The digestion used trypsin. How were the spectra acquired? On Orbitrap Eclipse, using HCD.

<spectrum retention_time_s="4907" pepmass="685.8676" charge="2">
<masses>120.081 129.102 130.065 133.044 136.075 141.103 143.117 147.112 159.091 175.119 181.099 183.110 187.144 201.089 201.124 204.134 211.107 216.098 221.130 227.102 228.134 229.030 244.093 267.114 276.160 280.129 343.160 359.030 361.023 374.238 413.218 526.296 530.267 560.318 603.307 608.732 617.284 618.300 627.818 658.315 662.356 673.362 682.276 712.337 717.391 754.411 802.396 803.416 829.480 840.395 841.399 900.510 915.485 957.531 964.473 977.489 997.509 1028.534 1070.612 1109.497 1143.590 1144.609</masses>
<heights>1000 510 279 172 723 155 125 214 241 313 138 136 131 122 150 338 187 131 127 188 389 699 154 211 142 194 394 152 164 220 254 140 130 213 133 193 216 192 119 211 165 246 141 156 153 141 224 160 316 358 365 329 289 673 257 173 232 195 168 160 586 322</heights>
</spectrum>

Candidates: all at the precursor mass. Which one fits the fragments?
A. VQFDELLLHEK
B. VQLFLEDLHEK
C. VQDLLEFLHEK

Option C. A count of matched b and y ions gives 6 for A, 6 for B and 10 for C.

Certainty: 0.99
Fragment ions:
120.081 → imm. F
129.102 → y(1)-H2O
147.112 → y(1)
211.107 → b(2)-NH3
228.134 → b(2)
276.160 → y(2)
343.160 → b(3)
413.218 → y(3)
526.296 → y(4)
627.818 → y(10)-NH3++
673.362 → y(5)
802.396 → y(6)
915.485 → y(7)
1143.590 → y(9)